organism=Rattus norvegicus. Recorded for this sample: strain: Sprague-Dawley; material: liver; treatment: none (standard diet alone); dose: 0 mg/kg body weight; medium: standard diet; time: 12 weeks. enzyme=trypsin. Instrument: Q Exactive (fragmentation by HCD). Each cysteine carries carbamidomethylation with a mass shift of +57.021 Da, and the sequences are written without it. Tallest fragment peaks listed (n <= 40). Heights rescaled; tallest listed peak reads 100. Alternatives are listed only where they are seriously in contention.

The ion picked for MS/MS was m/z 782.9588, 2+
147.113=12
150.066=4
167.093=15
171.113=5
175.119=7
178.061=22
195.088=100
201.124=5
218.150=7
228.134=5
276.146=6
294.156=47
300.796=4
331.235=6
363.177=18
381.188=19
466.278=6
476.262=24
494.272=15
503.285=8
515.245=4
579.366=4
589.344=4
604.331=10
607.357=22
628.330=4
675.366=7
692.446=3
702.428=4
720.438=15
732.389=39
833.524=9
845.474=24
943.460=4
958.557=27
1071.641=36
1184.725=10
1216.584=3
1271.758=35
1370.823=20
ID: GHVSIILLGATGDLAK - high, 99%
Mods: none; Precursor mass error: +2.9 ppm; Bond coverage: 13 of 15; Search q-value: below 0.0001; Protein: GDH/6PGL endoplasmic bifunctional protein (H6pd, A6IUC4); Residues: 29-44; Precursor neutral mass: 1563.903 Da; Order not fixed by the main ion series: G1-H2, G12-D13
Fragment assignments: [(147.113, "y1"), (167.093, "a2"), (171.113, "internal-LG"), (195.088, "b2"), (201.124, "y2-NH3"), (218.150, "y2"), (276.146, "b3-H2O"), (294.156, "b3"), (331.235, "y3"), (363.177, "b4-H2O"), (381.188, "b4"), (466.278, "a5"), (476.262, "b5-H2O"), (494.272, "b5"), (503.285, "y5"), (589.344, "b6-H2O"), (604.331, "y6"), (607.357, "b6"), (675.366, "y7"), (692.446, "a7"), (702.428, "b7-H2O"), (720.438, "b7"), (732.389, "y8"), (833.524, "b8"), (845.474, "y9"), (958.557, "y10"), (1071.641, "y11"), (1184.725, "y12"), (1271.758, "y13"), (1370.823, "y14")]